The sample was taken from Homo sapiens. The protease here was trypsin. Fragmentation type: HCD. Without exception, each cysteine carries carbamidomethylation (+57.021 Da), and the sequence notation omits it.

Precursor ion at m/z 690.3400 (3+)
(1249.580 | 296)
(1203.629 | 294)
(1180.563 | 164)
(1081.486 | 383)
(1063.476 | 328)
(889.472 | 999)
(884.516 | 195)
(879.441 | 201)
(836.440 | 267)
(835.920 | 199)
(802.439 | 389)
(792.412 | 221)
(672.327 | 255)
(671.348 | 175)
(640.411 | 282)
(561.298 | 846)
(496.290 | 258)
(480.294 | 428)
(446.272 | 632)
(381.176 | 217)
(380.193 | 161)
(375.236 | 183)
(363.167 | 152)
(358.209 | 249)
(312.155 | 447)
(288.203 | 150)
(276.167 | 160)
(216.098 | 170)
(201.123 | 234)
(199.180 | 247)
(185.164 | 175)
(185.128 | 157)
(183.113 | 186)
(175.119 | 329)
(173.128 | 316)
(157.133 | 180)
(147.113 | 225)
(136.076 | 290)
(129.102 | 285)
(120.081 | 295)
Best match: [Gln->pyro-Glu]-QVTSSGVSHGGTVSLQDAVTR
Conf.: fairly high, 90%
PTMs: cyclisation to pyroglutamate on the N-terminus
Cleavages seen: 12 of 20
Order not shown by the fragments: Q1-T3, G6-H9, G10-T12, L15-Q16
Ion assignments: internal-VT-CO 173.128, y1 175.119, a2 183.113, internal-VT 201.123, internal-GGT 216.098, y2 276.167, b3 312.155, y3-NH3 358.209, y3 375.236, b4-H2O 381.176, y4 446.272, y5 561.298, y6-H2O 671.348, y6-NH3 672.327, y16(2+) 792.412, y7 802.439, y17(2+) 835.920, y18(2+) 879.441, y8 889.472, b12-H2O 1063.476, b12 1081.486, b13 1180.563, y12 1203.629, b14-H2O 1249.580